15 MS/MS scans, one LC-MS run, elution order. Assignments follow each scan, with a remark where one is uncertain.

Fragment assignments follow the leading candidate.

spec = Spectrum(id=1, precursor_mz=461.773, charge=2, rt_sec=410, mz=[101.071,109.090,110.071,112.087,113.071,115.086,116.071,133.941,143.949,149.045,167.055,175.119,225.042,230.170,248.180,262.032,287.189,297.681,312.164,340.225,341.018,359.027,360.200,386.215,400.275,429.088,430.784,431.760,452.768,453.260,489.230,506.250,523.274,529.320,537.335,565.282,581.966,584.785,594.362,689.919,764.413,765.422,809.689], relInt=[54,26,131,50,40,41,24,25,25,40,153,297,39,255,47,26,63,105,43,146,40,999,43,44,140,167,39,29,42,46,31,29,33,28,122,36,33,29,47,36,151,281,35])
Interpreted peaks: 110.071 (imm H) | 112.087 (imm R-17) | 175.119 (y1) | 230.170 (intact tag) | 287.189 (b1) | 297.681 (b4(2+)) | 312.164 (y3-17) | 386.215 (y4) | 400.275 (b2) | 452.768 (precursor-18(2+)) | 453.260 (precursor-17(2+)) | 506.250 (y5-17) | 523.274 (y5) | 537.335 (b3) | 594.362 (b4)
Proposed sequence: [TMT6plex]-GLHGPGR
Probability: 0.80
Runners-up: anything else (prob. 0.20)

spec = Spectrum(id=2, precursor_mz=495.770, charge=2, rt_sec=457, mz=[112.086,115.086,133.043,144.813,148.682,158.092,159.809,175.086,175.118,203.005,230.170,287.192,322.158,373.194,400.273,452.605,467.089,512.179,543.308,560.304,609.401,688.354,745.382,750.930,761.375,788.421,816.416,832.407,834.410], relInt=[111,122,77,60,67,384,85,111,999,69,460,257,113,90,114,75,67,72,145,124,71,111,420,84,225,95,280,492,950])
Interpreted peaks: 112.086 (imm R-17) | 133.043 (imm C(cam)) | 158.092 (y1-17) | 175.118 (y1) | 230.170 (intact tag) | 287.192 (b1) | 400.273 (b2) | 560.304 (b3) | 688.354 (b4) | 745.382 (b5) | 788.421 (a6) | 816.416 (b6)
Proposed sequence: [TMT6plex]-GLC[Carbamidomethyl]QGAR
Probability: 0.90
Runners-up: none found
Matched intensity: 54% | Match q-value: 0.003

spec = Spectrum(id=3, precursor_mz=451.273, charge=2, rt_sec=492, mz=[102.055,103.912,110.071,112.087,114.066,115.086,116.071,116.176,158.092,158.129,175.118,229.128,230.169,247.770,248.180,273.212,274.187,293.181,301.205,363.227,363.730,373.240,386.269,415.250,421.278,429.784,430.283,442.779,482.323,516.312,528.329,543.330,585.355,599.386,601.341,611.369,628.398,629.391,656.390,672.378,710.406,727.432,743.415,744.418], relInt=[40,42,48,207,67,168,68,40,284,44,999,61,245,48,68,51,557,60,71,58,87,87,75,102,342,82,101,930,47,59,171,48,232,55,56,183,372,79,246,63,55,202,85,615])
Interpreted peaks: 112.087 (imm R-17) | 158.092 (y1-17) | 175.118 (y1) | 229.128 (y2-17) | 230.169 (intact tag) | 273.212 (a1) | 301.205 (b1) | 415.250 (b2) | 528.329 (b3) | 585.355 (b4) | 601.341 (y6) | 628.398 (a5) | 656.390 (b5) | 710.406 (b6-17) | 727.432 (b6)
Proposed sequence: [TMT6plex]-ANIGAAR
Probability: 0.90
Runners-up: none found
Matched intensity: 44% | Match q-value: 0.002

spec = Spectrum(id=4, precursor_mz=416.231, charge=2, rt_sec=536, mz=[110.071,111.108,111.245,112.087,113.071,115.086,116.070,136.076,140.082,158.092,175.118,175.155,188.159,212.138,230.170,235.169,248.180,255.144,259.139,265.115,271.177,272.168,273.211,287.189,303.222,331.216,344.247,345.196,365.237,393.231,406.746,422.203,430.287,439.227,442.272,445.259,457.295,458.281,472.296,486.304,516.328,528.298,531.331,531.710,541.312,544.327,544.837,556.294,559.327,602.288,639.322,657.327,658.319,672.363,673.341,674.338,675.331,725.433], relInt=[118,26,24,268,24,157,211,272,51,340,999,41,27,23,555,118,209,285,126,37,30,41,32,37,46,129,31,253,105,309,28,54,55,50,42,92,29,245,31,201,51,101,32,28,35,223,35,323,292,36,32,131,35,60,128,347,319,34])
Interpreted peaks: none made
Proposed sequence: unidentified

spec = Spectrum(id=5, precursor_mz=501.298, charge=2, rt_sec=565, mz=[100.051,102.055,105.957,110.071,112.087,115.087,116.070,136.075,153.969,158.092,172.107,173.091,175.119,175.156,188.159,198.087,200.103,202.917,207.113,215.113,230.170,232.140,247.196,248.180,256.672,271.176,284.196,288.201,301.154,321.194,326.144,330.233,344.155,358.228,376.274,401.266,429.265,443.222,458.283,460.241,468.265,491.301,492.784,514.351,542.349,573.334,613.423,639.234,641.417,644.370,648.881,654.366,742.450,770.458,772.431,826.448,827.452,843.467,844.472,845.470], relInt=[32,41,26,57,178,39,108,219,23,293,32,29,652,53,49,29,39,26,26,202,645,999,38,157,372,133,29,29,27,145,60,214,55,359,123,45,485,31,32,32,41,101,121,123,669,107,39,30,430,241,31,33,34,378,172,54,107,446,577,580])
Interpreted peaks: 102.055 (imm E) | 112.087 (imm R-17) | 158.092 (y1-17) | 175.119 (y1) | 215.113 (y2-17) | 230.170 (intact tag) | 232.140 (y2) | 284.196 (int(AIV)) | 330.233 (a1) | 344.155 (y3-17) | 358.228 (b1) | 401.266 (a2) | 429.265 (b2) | 443.222 (y4-17) | 492.784 (precursor-17(2+)) | 514.351 (a3) | 542.349 (b3) | 573.334 (y5) | 613.423 (a4) | 641.417 (b4) | 644.370 (y6) | 770.458 (b5)
Proposed sequence: [TMT6plex]-QAIVEGR
Probability: 0.85
Runners-up: anything else (prob. 0.15)
Matched intensity: 60% | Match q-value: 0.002

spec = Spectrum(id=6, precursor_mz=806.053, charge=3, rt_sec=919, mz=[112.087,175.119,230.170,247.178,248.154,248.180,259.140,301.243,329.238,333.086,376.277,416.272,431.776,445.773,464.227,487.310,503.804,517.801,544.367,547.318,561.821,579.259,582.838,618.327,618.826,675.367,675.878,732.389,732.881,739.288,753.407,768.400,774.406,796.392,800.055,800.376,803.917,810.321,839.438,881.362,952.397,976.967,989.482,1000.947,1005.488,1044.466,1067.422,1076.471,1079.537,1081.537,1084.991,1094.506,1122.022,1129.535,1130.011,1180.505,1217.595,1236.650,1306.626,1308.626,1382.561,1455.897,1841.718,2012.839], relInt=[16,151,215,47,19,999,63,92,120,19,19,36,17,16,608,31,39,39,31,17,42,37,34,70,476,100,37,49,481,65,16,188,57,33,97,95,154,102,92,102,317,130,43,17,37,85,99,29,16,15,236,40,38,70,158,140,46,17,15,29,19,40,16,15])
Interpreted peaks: none made
Proposed sequence: not identified

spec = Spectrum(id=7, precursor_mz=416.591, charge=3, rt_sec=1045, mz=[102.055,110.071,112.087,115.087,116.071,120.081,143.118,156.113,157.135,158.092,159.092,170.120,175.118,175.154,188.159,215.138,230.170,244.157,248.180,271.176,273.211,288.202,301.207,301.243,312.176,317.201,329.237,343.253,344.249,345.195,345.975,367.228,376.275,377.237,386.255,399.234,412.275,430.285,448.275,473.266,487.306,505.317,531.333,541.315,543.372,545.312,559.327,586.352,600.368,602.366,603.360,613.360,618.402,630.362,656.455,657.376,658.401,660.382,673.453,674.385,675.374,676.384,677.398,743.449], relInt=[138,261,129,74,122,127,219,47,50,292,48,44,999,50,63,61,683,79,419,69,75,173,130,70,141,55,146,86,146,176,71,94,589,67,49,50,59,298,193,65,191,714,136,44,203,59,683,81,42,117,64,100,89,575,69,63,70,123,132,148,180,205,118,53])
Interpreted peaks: 102.055 (imm E) | 230.170 (intact tag) | 244.157 (y2-18(2+)) | 301.243 (a1) | 329.237 (b1) | 376.275 (y1) | 412.275 (b2-18) | 430.285 (b2) | 487.306 (y2-18) | 505.317 (y2) | 531.333 (a3) | 541.315 (b3-18) | 559.327 (b3) | 602.366 (a4) | 618.402 (y3) | 630.362 (b4) | 743.449 (b5)
Proposed sequence: [TMT6plex]-VTEALEK[TMT6plex]
Probability: 0.95
Runners-up: none found
Matched intensity: 43% | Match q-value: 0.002

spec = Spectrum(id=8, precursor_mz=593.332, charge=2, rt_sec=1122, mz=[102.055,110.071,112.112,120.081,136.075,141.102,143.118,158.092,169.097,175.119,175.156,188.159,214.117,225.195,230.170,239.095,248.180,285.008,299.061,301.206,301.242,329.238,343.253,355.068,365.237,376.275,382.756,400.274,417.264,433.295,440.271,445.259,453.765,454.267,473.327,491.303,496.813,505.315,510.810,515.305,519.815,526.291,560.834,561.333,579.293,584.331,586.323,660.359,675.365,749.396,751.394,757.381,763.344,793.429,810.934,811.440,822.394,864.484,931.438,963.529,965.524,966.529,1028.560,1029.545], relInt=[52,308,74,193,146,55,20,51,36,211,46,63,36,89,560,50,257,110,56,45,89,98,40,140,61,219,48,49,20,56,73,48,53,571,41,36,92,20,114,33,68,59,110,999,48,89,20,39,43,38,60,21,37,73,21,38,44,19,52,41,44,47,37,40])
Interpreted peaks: none made
Proposed sequence: unknown

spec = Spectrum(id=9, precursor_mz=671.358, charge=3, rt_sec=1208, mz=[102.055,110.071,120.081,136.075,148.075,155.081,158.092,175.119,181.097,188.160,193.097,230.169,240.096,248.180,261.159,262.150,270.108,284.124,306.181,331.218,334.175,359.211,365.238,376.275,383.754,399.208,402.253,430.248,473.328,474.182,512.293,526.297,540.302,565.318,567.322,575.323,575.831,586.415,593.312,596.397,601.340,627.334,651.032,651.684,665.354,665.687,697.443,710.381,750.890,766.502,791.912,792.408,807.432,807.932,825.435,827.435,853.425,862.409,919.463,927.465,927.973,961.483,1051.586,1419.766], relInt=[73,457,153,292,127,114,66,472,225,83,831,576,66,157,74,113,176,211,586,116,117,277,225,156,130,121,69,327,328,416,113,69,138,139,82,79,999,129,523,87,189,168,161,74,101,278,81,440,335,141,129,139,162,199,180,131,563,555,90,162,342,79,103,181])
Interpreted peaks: none made
Proposed sequence: unassigned

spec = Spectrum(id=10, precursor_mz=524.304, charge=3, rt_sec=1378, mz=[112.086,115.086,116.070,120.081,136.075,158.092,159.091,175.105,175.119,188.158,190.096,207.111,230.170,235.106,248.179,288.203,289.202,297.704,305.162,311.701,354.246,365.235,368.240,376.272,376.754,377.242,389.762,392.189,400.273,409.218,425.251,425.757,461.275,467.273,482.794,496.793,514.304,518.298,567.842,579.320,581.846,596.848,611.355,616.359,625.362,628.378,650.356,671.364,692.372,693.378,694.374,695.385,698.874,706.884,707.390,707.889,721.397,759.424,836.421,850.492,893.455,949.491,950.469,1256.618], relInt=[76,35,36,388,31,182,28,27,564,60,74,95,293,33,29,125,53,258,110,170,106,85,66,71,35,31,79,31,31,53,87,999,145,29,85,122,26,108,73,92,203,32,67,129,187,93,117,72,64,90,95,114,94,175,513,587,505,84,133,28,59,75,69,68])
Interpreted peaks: none made
Proposed sequence: no reliable match

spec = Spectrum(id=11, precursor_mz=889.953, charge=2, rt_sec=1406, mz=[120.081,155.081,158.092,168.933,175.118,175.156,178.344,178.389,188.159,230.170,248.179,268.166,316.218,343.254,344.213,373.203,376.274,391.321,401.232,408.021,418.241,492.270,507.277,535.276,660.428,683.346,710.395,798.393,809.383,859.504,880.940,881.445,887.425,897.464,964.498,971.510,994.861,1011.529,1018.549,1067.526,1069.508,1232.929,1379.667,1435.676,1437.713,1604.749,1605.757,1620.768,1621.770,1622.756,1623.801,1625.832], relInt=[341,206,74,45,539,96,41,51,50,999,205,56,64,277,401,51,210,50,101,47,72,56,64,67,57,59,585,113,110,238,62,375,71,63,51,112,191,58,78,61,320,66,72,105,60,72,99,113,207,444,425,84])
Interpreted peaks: 120.081 (imm F) | 158.092 (y1-17) | 175.118 (y1) | 230.170 (intact tag) | 316.218 (a1) | 344.213 (b1) | 401.232 (b2) | 418.241 (y3-17) | 710.395 (y5) | 798.393 (b6) | 880.940 (precursor-18(2+)) | 881.445 (precursor-17(2+)) | 897.464 (b7) | 964.498 (y8-17) | 1069.508 (b9) | 1435.676 (y13)
Proposed sequence: [TMT6plex]-NGPNGEVGDQFFLR
Probability: 0.85
Runners-up: anything else (prob. 0.15)
Matched intensity: 50% | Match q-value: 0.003

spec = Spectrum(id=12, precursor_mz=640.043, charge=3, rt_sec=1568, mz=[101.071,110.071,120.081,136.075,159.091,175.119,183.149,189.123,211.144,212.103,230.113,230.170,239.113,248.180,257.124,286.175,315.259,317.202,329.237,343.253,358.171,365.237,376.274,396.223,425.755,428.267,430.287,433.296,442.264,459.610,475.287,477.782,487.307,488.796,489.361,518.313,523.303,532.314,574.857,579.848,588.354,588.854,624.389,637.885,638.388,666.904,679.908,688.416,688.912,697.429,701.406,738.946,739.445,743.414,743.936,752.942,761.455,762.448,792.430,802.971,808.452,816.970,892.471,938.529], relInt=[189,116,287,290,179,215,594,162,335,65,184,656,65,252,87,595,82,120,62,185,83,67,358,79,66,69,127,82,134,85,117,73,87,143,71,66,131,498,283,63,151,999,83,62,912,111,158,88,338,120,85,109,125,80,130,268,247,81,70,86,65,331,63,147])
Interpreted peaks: none made
Proposed sequence: no reliable match

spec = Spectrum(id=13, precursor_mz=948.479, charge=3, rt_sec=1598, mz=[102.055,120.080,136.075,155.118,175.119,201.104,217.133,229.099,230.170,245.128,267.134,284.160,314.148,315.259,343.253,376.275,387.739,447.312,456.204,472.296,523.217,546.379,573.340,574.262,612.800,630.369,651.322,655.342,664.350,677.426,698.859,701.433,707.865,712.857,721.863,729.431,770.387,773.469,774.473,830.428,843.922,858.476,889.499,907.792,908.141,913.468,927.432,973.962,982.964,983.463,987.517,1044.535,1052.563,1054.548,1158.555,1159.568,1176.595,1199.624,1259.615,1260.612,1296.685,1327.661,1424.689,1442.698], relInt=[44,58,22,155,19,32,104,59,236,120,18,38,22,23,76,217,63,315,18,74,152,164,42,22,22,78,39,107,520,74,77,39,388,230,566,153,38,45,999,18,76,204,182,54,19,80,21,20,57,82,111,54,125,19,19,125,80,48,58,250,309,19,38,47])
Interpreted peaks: none made
Proposed sequence: unidentified

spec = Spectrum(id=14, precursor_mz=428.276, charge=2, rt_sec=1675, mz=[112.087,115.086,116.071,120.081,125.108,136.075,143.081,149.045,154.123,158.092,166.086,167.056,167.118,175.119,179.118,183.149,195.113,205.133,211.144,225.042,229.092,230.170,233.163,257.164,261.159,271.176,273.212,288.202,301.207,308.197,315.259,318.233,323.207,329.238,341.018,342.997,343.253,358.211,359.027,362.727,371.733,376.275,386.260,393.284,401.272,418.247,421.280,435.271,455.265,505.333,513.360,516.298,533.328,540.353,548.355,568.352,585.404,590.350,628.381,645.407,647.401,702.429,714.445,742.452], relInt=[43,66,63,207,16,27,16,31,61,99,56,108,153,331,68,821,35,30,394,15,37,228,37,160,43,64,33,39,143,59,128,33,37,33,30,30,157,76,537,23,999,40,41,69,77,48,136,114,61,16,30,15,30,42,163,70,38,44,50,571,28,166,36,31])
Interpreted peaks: none made
Proposed sequence: no peptide assigned

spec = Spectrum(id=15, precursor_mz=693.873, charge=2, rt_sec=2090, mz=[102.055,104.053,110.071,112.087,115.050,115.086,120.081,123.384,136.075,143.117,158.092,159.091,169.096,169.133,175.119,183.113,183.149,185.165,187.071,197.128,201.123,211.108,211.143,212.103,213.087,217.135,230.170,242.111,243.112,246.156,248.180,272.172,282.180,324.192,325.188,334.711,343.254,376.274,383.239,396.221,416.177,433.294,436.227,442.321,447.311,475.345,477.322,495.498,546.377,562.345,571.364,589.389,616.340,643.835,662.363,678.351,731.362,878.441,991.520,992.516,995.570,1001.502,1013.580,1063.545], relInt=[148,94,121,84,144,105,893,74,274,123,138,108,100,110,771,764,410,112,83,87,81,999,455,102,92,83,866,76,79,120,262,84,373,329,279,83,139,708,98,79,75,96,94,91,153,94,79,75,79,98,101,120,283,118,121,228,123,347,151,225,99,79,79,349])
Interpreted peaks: none made
Proposed sequence: unassigned

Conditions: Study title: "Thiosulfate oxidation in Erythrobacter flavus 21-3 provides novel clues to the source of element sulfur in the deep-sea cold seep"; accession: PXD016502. The analysed material came from Qipengyuania flava. Cells lysed in 8 M urea with sonication, reduced, alkylated and digested with trypsin; TMT labelled; high-pH reversed-phase fractionation into 18 fractions; nanoLC-MS/MS on a Q Exactive Plus with an EASY-nLC 1000. Sample details: strain: 21-3; genome: CP032228; material: cells; genotype: wild type; medium: 2216E marine broth in artificial seawater. Proteolysis was carried out with trypsin. Acquired on Q Exactive Plus with HCD.